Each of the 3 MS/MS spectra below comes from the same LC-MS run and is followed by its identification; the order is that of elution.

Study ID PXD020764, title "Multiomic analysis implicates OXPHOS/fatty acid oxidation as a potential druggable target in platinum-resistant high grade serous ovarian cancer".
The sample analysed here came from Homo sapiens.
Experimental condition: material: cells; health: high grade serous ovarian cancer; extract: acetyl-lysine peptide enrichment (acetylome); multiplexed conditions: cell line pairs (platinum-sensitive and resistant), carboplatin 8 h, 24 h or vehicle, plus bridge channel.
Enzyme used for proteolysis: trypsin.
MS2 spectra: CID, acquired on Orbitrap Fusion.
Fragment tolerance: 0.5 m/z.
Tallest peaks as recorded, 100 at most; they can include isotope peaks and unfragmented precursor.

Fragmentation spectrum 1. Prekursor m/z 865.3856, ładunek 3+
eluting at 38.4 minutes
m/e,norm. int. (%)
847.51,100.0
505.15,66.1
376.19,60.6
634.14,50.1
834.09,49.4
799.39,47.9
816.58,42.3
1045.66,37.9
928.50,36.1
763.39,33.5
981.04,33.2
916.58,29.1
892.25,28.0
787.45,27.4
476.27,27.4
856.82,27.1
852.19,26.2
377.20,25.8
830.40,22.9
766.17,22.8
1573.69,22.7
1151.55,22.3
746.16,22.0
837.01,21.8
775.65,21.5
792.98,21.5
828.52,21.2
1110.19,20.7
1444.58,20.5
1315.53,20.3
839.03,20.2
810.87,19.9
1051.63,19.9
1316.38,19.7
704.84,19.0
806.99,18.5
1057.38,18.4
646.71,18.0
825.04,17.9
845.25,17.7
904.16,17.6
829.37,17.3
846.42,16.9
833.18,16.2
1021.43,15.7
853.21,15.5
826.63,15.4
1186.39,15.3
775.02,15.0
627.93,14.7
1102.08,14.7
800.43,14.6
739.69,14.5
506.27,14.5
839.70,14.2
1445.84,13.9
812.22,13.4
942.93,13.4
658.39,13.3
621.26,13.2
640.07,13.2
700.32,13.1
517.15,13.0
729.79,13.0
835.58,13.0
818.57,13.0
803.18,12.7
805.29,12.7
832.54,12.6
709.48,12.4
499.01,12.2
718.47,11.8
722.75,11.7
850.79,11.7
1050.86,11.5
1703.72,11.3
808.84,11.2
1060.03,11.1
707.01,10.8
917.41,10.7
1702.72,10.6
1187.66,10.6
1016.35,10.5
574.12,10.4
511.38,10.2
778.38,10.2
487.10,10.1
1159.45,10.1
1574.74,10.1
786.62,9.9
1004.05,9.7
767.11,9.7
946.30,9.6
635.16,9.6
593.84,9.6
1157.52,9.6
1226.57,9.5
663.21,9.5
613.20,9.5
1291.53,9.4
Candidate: (+229.16)-DEPEVEEEEEEEEEEEK(+229.16) (confident, 99%)
Interpreted peaks: 505.15 y2, 376.19 y1, 634.14 y3, 834.09 y11^2, 799.39 b5, 1045.66 b15^2, 928.50 b6, 763.39 y4, 981.04 b14^2, 916.58 b13^2, 892.25 y5, 787.45 b11^2, 1573.69 b11, 1110.19 b16^2, 1444.58 b10, 1315.53 b9, 1316.38 b9+i, 704.84 y9^2, 1057.38 b7, 1021.43 y6, 1186.39 b8, 800.43 b5+i, 506.27 y2+i, 658.39 b9^2, 700.32 b4, 722.75 b10^2, 1703.72 b12+i, 1702.72 b12, 511.38 y6^2, 1574.74 b11+i, 635.16 y3+i, 593.84 b8^2

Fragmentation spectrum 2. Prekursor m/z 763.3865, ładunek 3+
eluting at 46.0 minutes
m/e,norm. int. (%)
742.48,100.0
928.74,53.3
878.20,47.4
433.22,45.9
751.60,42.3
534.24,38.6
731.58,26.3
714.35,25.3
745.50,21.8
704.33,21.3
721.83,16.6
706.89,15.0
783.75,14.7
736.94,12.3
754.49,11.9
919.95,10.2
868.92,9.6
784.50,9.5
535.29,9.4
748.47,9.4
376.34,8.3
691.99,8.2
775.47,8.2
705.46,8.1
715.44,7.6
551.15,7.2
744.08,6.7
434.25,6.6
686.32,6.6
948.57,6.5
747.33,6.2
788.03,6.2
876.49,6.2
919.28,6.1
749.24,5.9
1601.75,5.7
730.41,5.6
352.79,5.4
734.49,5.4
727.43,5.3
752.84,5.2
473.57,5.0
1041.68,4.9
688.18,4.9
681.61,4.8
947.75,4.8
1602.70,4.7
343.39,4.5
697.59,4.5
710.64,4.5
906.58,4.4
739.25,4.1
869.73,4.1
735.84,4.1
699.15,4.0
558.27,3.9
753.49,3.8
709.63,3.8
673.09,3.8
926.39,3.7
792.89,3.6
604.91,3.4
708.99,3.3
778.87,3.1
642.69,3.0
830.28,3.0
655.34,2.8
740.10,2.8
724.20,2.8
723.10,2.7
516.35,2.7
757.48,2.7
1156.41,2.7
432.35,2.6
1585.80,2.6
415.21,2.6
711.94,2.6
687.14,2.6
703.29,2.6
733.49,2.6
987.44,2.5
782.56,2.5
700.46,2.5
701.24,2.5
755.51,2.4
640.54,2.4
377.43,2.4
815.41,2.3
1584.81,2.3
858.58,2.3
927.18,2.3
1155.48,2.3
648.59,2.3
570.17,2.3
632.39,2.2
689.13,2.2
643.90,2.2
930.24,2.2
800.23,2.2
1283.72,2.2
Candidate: (+229.16)-SSFYPDGGDQETAK(+42.01)TGK(+229.16) (confident, 99%)
Interpreted peaks: 928.74 b15^2, 878.20 b14^2, 433.22 y2, 534.24 y3, 714.35 b4, 704.33 y4, 706.89 b11^2, 783.75 b13-18^2, 868.92 b14-18^2, 535.29 y3+i, 748.47 b12-18^2, 376.34 y1, 775.47 y5, 705.46 y4+i, 715.44 b4+i, 551.15 b3, 434.25 y2+i, 788.03 y13^2, 876.49 y6, 926.39 b6, 1585.80 b13+i, 377.43 y1+i, 1584.81 b13, 1155.48 b9

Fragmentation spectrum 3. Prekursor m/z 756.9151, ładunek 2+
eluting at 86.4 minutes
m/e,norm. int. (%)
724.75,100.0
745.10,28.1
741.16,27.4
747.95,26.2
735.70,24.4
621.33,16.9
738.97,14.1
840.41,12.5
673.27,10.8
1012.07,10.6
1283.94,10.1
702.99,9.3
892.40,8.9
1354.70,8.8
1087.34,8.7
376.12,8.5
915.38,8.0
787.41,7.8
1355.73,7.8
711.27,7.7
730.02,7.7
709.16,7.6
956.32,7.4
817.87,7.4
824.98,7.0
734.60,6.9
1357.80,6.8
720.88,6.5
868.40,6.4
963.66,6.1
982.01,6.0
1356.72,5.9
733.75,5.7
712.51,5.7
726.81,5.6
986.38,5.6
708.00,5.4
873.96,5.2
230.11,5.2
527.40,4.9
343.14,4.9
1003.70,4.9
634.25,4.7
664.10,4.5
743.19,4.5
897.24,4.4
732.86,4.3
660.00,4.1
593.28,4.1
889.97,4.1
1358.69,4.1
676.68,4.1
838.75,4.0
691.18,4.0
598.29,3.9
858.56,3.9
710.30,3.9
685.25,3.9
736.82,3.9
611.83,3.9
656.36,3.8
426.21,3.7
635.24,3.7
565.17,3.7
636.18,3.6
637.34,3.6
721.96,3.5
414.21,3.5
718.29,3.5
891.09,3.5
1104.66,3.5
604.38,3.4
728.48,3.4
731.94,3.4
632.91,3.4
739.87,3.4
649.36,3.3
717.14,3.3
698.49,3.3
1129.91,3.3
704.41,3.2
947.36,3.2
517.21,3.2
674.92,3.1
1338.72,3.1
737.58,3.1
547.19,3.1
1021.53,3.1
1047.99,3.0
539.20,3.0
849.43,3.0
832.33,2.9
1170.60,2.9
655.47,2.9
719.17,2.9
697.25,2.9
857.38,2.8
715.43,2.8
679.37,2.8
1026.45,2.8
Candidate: (+229.16)-PVTALEYTFSR (probable, 85%)
Interpreted peaks: 747.95 parent-18^2, 840.41 b6, 673.27 y5, 1087.34 y9, 915.38 y7, 986.38 y8, 527.40 b3, 598.29 b4, 426.21 b2, 1104.66 b8, 1338.72 b10